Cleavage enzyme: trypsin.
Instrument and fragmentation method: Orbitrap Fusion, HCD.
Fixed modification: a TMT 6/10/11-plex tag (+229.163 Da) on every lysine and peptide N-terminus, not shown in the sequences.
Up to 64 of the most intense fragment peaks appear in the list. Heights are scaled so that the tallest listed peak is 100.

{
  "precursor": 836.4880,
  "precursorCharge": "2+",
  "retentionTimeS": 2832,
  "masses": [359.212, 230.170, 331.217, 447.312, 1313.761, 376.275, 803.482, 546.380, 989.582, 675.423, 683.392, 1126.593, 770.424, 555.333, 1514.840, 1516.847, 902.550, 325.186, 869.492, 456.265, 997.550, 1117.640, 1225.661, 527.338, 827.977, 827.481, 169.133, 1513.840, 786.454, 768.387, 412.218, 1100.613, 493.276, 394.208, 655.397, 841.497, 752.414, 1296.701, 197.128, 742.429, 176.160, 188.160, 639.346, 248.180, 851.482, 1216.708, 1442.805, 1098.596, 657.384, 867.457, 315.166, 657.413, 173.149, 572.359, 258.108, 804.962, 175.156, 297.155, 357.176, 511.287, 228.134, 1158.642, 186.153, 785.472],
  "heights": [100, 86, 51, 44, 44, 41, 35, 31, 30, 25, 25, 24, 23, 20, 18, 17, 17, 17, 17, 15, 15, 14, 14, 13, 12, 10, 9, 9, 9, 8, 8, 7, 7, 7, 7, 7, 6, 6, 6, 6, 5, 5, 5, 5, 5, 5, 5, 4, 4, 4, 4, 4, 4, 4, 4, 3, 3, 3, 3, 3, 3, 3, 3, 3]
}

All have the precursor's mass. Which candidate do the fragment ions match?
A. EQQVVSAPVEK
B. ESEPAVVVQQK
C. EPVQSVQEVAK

It's C: EPVQSVQEVAK.

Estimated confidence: 99%
Marked peaks: {"359.212": "b1", "230.170": "tag ion", "331.217": "a1", "447.312": "y2", "1313.761": "y10", "376.275": "y1", "803.482": "y5", "546.380": "y3", "989.582": "y7", "675.423": "y4", "683.392": "b4", "1126.593": "b8", "770.424": "b5", "555.333": "b3", "902.550": "y6", "325.186": "internal-PVQ", "869.492": "b6", "456.265": "b2", "997.550": "b7", "1117.640": "y8", "1225.661": "b9", "527.338": "a3", "827.977": "prec-NH3 2+", "827.481": "prec-H2O 2+", "169.133": "internal-PV-CO", "786.454": "y5-NH3", "412.218": "internal-PVQS", "1100.613": "y8-NH3", "655.397": "a4", "841.497": "a6", "752.414": "b5-H2O", "1296.701": "b10", "197.128": "internal-PV", "742.429": "a5", "639.346": "internal-PVQSVQ", "851.482": "b6-H2O", "1216.708": "y9", "1098.596": "a8", "657.384": "y10 2+", "315.166": "internal-VQS", "657.413": "y4-H2O", "258.108": "internal-QE", "297.155": "internal-VQS-H2O", "357.176": "internal-VQE", "511.287": "internal-PVQSV", "228.134": "internal-VQ", "785.472": "y5-H2O"}